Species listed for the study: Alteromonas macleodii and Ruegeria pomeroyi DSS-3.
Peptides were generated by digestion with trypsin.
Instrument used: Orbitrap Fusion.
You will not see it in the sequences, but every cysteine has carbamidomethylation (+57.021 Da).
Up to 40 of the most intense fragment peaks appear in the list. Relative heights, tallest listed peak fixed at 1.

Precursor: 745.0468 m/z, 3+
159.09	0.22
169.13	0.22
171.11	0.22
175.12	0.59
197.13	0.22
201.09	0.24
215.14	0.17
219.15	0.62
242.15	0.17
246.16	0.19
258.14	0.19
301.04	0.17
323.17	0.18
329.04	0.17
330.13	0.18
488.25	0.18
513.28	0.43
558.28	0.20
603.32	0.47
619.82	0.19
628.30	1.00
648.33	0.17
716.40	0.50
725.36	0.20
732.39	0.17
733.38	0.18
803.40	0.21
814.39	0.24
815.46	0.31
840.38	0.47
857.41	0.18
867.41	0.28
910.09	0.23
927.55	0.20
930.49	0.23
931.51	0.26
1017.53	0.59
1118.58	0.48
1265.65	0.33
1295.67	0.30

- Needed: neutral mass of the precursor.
  Neutral mass = 3 × (m/z − 1.00728) = 2232.119 Da.

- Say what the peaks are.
  m/z 175.12: y1
m/z 488.25: int PDKF
m/z 513.28: b4
m/z 558.28: b9++
m/z 603.32: y5
m/z 628.30: b5
m/z 716.40: y6
m/z 725.36: b6
m/z 803.40: y14++
m/z 815.46: y7
m/z 840.38: b7
m/z 930.49: y8
m/z 1017.53: y9
m/z 1118.58: y10
m/z 1265.65: y11

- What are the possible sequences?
  DQRLDPDKFTSDVLNSVQR
P(correct): 99%

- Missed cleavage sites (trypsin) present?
  2, namely after R3 and K8.